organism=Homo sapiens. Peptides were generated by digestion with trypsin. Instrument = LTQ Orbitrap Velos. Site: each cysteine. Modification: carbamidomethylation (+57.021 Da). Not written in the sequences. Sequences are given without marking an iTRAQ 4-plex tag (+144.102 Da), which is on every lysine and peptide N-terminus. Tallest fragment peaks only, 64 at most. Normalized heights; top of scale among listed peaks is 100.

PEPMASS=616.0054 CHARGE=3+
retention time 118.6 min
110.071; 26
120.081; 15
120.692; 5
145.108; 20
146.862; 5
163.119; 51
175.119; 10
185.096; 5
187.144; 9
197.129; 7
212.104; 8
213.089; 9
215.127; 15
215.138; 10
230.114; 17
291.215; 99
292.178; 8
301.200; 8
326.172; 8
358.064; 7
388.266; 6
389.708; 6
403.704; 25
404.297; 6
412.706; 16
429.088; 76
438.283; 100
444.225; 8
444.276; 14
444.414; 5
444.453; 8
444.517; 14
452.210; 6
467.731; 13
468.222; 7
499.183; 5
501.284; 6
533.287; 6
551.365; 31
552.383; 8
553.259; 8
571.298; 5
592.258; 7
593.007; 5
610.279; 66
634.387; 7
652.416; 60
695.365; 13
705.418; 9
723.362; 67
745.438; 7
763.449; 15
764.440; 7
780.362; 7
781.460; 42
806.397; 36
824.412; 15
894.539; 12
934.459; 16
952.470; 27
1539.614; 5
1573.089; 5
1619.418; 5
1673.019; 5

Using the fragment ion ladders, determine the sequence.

The precursor is at m/z 616.0054, its charge is 3+, and its neutral mass is 1844.994 Da.

The y series is read from the C-terminus and starts from water plus a proton (19.018):
y1 291.215: +272.197 = K(+144.10)
y2 438.283: +147.068 = F
y3 551.365: +113.082 = L/I
y4 652.416: +101.051 = T
y5 781.460: +129.044 = E
y6 894.539: +113.079 = L/I
Step from the last y ion to MH+: 951.46 = a gap, left open

b ions read from the N-terminal end; the starting point is a proton (1.007):
b1 292.178: +291.171 = F with the terminal +144.10
b2 452.210: +160.032 = C(+57.02)
b3 553.259: +101.049 = T
b4 610.279: +57.020 = G
b5 723.362: +113.083 = L/I
b6 824.412: +101.050 = T
b7 952.470: +128.058 = Q

FCTGLTQIETLFK matches; calculated mass 1844.995 Da. The mass differences alone cannot distinguish L from I.

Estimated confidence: confident, 99%
Ions assigned:
Imm-F	120.081
cleaved tag	145.108
int(LT-CO)	187.144
int(LT-H2O)	197.129
int(TQ-H2O)	212.104
int(LT)	215.138
int(TQ)	230.114
y1+	291.215
b1+	292.178
y2+	438.283
b2+	452.210
y3+	551.365
b3+	553.259
b4+	610.279
y4+	652.416
a5+	695.365
b5+	723.362
y5-H2O+	763.449
y5-NH3+	764.440
y5+	781.460
b6-H2O+	806.397
b6+	824.412
y6+	894.539
b7-H2O+	934.459
b7+	952.470